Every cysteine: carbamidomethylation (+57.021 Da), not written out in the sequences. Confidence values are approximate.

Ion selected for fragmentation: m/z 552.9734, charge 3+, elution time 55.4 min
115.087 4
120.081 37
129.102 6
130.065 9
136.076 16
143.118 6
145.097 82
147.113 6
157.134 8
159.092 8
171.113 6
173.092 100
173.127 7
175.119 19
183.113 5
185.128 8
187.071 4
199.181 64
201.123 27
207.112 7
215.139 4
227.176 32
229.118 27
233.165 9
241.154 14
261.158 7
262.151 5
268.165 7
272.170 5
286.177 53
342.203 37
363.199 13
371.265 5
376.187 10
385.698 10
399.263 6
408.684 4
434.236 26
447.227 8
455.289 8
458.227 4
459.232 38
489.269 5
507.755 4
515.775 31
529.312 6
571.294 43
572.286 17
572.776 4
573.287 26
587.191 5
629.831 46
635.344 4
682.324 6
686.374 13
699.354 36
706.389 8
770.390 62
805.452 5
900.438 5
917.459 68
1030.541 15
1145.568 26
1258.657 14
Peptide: TALILDIFAQHATSR
P(correct): 99%
Next best: none found
Modified residues: none; Theoretical neutral mass: 1655.8995 Da; Bonds covered: 13 of 14; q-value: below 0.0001; From protein: GTPase HflX (hflX, Q0RDY0); Residues: 173-187; Observed mass: 1655.898 Da; Stretches of unproven order: T1-A2
Interpreted peaks: 173.09 is b2+, 145.10 is a2+, 917.46 is y8+, 199.18 is internal LI-CO, 770.39 is y7+, 286.18 is b3+, 629.83 is y11++, 571.29 is y5+, 459.23 is y8++, 342.20 is internal ILD, 120.08 is imm(F), 699.35 is y6+, 227.18 is internal LI, 515.78 is y9++, 201.12 is internal LD-CO, 229.12 is internal LD, 573.29 is y10++, 1145.57 is y10+, 434.24 is y4+, 175.12 is y1+, 1030.54 is y9+, 1258.66 is y11+, 686.37 is y12++, 363.20 is y3+, 385.70 is y7++, 376.19 is internal DIF, 233.17 is internal IF-CO, 455.29 is internal LILD, 447.23 is internal DIFA, 157.13 is internal AL-CO, 185.13 is internal AL, 268.17 is b3-H2O+, 261.16 is internal IF, 399.26 is b4+, 682.32 is y6-NH3+, 262.15 is y2+, 489.27 is internal LDIF, 371.27 is a4+, 900.44 is y8-NH3+

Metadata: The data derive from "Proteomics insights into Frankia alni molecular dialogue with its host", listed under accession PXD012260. Material from Frankia alni ACN14a was analysed. Sample details: strain: ACN14a. Peptides were produced with trypsin as the protease. The instrument in this experiment was Q Exactive.